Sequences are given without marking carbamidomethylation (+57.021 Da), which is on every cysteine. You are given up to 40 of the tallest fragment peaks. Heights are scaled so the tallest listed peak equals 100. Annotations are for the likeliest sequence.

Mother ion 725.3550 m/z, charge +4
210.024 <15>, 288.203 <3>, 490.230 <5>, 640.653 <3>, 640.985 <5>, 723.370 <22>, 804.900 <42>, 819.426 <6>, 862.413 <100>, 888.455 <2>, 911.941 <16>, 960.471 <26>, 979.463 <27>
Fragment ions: 862.413 -> y14²⁺; 804.900 -> y13²⁺; 979.463 -> b9; 960.471 -> y16²⁺; 723.370 -> y12²⁺; 911.941 -> y15²⁺; 819.426 -> b8; 640.985 -> y16³⁺ iso1; 490.230 -> b9²⁺; 288.203 -> y2; 640.653 -> y16³⁺
Best hit: TPGVHVIDCPVDYSENDRILNSELR (prob. 90%)
Modifications: only the fixed ones
Theoretical neutral mass: 2897.3978 Da
Cleavages seen: 7 of 24
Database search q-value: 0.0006
From protein: Acetolactate synthase (PP_1157, Q877U6)
Protein positions: 517-541
Species: Pseudomonas putida
Residues whose order the peaks leave open: T1-D8, S14-E23, L24-R25

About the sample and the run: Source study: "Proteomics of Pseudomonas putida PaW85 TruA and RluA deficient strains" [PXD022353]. The biological source of the sample is Pseudomonas putida KT2440. Experimental condition: strain: PaW85 (KT2440 isogenic); material: whole cells; genotype: rluA deletion; medium: M9 glucose + casamino acids; time: mid-log phase. Protease for the digest: trypsin. Recorded on LTQ Orbitrap XL.